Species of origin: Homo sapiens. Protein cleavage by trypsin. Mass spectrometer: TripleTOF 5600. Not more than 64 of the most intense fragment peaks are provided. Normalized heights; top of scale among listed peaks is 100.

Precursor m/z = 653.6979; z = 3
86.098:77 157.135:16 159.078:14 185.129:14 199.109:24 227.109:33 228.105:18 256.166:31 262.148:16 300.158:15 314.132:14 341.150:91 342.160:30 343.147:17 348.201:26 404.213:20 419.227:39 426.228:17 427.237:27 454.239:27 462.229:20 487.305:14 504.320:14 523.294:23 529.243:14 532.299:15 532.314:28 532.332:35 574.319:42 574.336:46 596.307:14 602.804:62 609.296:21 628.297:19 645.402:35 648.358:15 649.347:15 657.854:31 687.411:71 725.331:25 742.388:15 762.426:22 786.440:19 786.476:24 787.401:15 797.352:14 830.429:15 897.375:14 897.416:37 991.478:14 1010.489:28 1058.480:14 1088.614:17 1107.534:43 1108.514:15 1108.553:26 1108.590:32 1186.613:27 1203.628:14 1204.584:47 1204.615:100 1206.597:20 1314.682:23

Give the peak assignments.
y4 at 404.213 | y6 at 574.319 | y7 at 687.411 | y8 at 786.476 | y11 at 1088.614 | y13 at 1314.682 | y13^2+ at 657.854 | b2 at 185.129 | b3 at 256.166 | b5 at 532.314 | b6 at 645.402 | y13-17^2+ at 649.347 | y15-17^2+ at 787.401 | a2 at 157.135 | a5 at 504.320 | int(LDA) at 300.158 | int(PESSQV) at 628.297 | imm(L/I) at 86.098

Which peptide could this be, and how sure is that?
IAALYIPESSQVIGLDAAK (prob. 0.99)